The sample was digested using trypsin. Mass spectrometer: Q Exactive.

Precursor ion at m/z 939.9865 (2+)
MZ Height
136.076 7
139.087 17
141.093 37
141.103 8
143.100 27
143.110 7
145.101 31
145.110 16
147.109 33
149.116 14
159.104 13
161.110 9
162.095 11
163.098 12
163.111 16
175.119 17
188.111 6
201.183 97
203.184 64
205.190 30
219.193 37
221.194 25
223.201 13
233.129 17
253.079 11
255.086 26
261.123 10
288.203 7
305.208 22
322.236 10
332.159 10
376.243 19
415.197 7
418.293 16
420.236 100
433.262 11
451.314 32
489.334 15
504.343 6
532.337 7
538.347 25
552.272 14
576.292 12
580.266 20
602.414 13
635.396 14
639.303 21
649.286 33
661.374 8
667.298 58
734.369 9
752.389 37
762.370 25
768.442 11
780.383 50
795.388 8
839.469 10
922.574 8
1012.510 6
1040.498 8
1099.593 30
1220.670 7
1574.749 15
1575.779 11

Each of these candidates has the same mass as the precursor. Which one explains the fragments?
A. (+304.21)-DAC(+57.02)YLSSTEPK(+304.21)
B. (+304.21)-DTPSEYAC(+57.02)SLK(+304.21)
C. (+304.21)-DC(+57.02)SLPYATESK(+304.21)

C, that is, (+304.21)-DC(+57.02)SLPYATESK(+304.21). Matched b and y ions by option: 2 for A, 2 for B and 10 for C.

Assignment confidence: confident
What each peak is: 420.24 [b1]; 667.30 [b3]; 780.38 [b4]; 752.39 [a4]; 649.29 [b3-H2O]; 451.31 [y1]; 1099.59 [y7]; 538.35 [y2]; 762.37 [b4-H2O]; 305.21 [tag ion]; 639.30 [a3]; 580.27 [b2]; 552.27 [a2]; 768.44 [y4]; 332.16 [int. PYA]; 839.47 [y5]; 1040.50 [b6]; 136.08 [immonium Y]